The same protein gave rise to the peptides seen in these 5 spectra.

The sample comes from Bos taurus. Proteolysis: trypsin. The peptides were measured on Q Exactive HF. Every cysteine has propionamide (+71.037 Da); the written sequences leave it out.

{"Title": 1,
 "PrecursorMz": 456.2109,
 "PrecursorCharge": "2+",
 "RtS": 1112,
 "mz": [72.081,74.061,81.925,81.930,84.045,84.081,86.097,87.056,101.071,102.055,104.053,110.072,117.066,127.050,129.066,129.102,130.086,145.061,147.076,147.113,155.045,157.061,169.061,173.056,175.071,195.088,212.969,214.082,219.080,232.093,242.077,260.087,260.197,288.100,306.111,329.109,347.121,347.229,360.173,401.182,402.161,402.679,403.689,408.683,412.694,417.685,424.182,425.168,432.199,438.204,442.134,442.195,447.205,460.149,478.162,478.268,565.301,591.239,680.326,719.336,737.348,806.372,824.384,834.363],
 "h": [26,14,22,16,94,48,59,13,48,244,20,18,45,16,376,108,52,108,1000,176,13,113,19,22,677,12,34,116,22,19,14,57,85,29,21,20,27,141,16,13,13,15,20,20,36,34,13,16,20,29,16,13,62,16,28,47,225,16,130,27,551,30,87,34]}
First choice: SSGDSMSLK, 0.99
Annotated peaks: 84.081 imm K-NH3, 86.097 imm L/I, 104.053 imm M, 117.066 internal SG-CO, 127.050 internal SG-H2O, 129.102 y1-H2O, 130.086 y1-NH3, 145.061 internal SG, 147.076 a2, 147.113 y1, 157.061 b2-H2O, 173.056 internal GD, 175.071 b2, 214.082 b3-H2O, 219.080 internal SM, 232.093 b3, 242.077 internal SGD-H2O, 260.087 internal SGD, 260.197 y2, 288.100 internal SMS-H2O, 306.111 internal SMS, 329.109 b4-H2O, 347.121 b4, 347.229 y3, 360.173 y7-H2O^2, 403.689 y8-H2O^2, 412.694 y8^2, 447.205 p-H2O^2, 478.268 y4, 565.301 y5, 680.326 y6, 719.336 y7-H2O, 737.348 y7, 806.372 y8-H2O, 824.384 y8

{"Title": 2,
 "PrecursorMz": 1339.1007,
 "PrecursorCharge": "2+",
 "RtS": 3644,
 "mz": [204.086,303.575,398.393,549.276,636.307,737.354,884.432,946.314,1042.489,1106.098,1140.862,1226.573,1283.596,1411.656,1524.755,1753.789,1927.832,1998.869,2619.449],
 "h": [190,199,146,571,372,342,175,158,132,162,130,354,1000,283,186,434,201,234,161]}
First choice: FDSSLEACGGDLQGPSGTFTSPNYR, 0.99
Annotated peaks: 549.276 y4, 636.307 y5, 737.354 y6, 884.432 y7, 1042.489 y9, 1226.573 y11, 1283.596 y12, 1411.656 y13, 1524.755 y14, 1753.789 y17, 1927.832 y18, 1998.869 y19

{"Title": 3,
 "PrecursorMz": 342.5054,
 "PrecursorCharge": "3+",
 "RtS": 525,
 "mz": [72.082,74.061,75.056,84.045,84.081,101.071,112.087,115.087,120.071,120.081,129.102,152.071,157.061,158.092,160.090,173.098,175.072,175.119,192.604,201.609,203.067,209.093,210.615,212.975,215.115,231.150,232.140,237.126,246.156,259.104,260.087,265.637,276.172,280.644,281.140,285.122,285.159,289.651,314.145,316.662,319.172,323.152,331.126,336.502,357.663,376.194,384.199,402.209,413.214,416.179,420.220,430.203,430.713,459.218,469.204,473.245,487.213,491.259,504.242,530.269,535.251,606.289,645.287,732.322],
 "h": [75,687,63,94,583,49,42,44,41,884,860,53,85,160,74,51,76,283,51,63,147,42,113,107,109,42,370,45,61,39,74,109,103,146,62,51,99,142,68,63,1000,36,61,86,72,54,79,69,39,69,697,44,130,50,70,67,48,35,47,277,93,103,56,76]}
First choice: FKSDGATSGR, 0.98
Annotated peaks: 74.061 imm T, 84.081 imm K-NH3, 112.087 imm R-NH3, 120.081 imm F, 158.092 y1-NH3, 160.090 y3^2, 173.098 b3-H2O^2, 175.072 internal SD-CO, 175.119 y1, 201.609 y4-H2O^2, 203.067 internal SD, 210.615 y4^2, 215.115 y2-NH3, 232.140 y2, 237.126 y5-H2O^2, 260.087 internal SDG, 265.637 y6-H2O^2, 276.172 b2, 319.172 y3, 323.152 y7-H2O^2, 331.126 internal SDGA, 336.502 p-H2O^3, 402.209 y4-H2O, 420.220 y4, 430.713 y9-H2O^2, 473.245 y5-H2O, 491.259 y5, 530.269 y6-H2O, 535.251 b5, 606.289 b6, 732.322 y8-H2O

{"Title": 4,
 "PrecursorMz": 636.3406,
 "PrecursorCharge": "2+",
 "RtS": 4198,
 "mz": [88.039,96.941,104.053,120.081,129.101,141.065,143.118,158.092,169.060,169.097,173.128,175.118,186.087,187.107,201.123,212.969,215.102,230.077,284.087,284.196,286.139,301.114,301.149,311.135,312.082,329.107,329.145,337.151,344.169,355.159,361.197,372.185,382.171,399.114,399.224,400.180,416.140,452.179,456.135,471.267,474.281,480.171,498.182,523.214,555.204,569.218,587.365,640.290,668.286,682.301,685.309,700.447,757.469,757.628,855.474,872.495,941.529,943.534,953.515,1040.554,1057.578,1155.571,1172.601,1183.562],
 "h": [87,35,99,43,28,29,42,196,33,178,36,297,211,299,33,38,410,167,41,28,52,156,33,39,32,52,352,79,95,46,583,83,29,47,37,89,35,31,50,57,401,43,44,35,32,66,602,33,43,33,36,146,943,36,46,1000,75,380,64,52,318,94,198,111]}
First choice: VDNADGLLIWR, 0.99
Annotated peaks: 88.039 imm D, 158.092 y1-NH3, 175.118 y1, 186.087 internal NA, 187.107 a2, 215.102 b2, 230.077 internal DN, 284.196 internal GLL, 286.139 internal DGL, 301.114 internal DNA, 301.149 a3, 311.135 b3-H2O, 329.145 b3, 344.169 y2-NH3, 361.197 y2, 372.185 a4, 382.171 b4-H2O, 399.224 internal DGLL, 400.180 b4, 416.140 internal DNAD, 474.281 y3, 498.182 b5-NH3, 555.204 b6-NH3, 587.365 y4, 668.286 b7-NH3, 685.309 b7, 700.447 y5, 757.469 y6, 855.474 y7-NH3, 872.495 y7, 943.534 y8, 1040.554 y9-NH3, 1057.578 y9, 1155.571 y10-NH3, 1172.601 y10

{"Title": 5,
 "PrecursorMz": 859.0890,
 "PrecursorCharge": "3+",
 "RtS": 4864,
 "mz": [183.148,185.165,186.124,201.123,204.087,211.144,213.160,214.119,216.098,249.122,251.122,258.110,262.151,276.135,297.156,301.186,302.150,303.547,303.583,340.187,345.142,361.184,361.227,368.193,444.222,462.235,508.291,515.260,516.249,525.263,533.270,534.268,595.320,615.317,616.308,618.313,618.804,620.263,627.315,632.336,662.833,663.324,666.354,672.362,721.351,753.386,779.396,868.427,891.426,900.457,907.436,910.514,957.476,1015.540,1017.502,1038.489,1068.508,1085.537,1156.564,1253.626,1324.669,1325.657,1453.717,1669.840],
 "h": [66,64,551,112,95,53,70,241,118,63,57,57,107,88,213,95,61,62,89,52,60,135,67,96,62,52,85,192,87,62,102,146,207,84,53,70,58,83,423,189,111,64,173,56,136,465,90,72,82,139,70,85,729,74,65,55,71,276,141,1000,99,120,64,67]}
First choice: NVFTAVFQSQEAPAQGFSASFVSR, 0.99
Annotated peaks: 186.124 a2, 214.119 b2, 216.098 internal QS, 249.122 internal FT, 258.110 internal QE, 262.151 y2, 276.135 internal FQ, 297.156 internal PAQ, 345.142 internal SQE, 361.184 b3, 368.193 y7-H2O^2, 444.222 b4-H2O, 462.235 b4, 508.291 y4, 515.260 b5-H2O, 516.249 b5-NH3, 533.270 b5, 534.268 y10-H2O^2, 595.320 y5, 615.317 b6-NH3, 618.313 y12-H2O^2, 618.804 y12-NH3^2, 627.315 y12^2, 632.336 b6, 662.833 y13^2, 666.354 y6, 753.386 y7, 779.396 b7, 900.457 y8, 957.476 y9, 1068.508 y10-NH3, 1085.537 y10, 1156.564 y11, 1253.626 y12, 1324.669 y13, 1453.717 y14

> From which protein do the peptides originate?
Cubilin (CUBN, F1MKV7).